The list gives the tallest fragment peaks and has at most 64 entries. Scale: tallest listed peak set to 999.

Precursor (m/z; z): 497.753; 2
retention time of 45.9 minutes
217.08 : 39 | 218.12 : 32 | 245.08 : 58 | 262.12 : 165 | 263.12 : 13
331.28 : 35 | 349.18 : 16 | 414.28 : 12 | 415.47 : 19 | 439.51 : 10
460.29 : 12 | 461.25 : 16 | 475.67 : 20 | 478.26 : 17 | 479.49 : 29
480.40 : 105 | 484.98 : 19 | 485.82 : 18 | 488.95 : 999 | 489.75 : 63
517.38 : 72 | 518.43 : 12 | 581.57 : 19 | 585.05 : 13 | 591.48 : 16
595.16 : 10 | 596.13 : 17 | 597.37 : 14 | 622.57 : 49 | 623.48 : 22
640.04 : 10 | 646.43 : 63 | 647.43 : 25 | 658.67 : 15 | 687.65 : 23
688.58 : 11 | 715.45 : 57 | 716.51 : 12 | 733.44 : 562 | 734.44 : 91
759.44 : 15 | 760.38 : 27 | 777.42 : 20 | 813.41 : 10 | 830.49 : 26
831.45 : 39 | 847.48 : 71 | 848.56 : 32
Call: FNSEWLAK (99%)
Modifications: none | Molecular formula: C47H67N11O13 | Calculated mass: 993.4920 Da | Matched intensity: 73% | Cleavages seen: 5 of 7 | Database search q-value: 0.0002 | Source protein: Tyrosine--tRNA ligase (tyrS, Q18C40) | Residues: 125-132 | Organism: Clostridioides difficile | Neutral mass: 993.491 Da
Matched peaks: 245.08 (b2-NH3+); 262.12 (b2+); 488.95 (prec-H2O++); 517.38 (y4+); 518.43 (y4+ iso1); 646.43 (y5+); 715.45 (y6-H2O+); 733.44 (y6+); 734.44 (y6+ iso1); 760.38 (b6-NH3+); 777.42 (b6+); 831.45 (b7-NH3+); 847.48 (y7+)

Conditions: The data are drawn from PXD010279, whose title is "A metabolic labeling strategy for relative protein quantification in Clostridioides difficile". The sample is from Clostridioides difficile 630. Cleaved with trypsin. How were the spectra acquired? On LTQ Orbitrap Velos, using CID. Fragment m/z values are accurate only to about 0.5.